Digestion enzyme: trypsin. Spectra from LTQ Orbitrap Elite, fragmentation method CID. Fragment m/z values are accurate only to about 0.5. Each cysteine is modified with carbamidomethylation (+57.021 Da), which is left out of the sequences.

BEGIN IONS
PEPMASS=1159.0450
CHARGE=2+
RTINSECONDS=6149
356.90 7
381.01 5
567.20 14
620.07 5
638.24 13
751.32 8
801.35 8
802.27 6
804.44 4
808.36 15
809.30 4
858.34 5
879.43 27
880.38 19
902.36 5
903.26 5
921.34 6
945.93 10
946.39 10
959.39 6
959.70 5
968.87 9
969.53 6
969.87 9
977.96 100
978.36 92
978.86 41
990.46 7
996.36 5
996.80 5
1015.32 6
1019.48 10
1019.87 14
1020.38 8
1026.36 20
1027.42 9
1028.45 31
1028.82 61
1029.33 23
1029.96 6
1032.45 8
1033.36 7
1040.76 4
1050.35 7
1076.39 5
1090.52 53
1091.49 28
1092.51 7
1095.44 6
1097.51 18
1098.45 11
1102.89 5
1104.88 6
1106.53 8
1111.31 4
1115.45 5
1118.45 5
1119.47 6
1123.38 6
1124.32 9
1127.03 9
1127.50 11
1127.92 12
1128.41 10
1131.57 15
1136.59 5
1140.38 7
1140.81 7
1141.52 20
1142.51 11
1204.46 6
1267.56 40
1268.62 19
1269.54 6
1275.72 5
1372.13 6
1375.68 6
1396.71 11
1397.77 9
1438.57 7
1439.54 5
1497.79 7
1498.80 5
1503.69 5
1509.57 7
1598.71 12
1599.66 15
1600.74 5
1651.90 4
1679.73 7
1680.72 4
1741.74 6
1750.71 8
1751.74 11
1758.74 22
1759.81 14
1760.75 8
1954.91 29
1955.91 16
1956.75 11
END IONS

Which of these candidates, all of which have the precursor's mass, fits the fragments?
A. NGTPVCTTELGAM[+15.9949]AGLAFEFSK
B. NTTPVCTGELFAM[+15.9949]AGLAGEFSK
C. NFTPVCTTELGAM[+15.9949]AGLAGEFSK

The answer is C, NFTPVCTTELGAM[+15.9949]AGLAGEFSK.

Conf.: very high
Matched peaks: y3+ = 381.01, y5+ = 567.20, y6+ = 638.24, y7+ = 751.32, y8+ = 808.36, y8+ M+1 = 809.30, y9+ = 879.43, y9+ M+1 = 880.38, b8+ = 921.34, y19-H2O++ = 968.87, y19++ = 977.96, y20-H2O++ = 1019.48, y10+ = 1026.36, y10+ M+1 = 1027.42, y20++ = 1028.82, b9-H2O+ = 1032.45, b9+ = 1050.35, y11+ = 1097.51, y11+ M+1 = 1098.45, y12-H2O+ = 1136.59, y13+ = 1267.56, y13+ M+1 = 1268.62, y14+ = 1396.71, y14+ M+1 = 1397.77, b13+ = 1438.57, b13+ M+1 = 1439.54, y15+ = 1497.79, y15+ M+1 = 1498.80, b14+ = 1509.57, y16+ = 1598.71, y16+ M+1 = 1599.66, b16+ = 1679.73, b16+ M+1 = 1680.72, y17-NH3+ = 1741.74, b17+ = 1750.71, y17+ = 1758.74, y17+ M+1 = 1759.81, y19+ = 1954.91, y19+ M+1 = 1955.91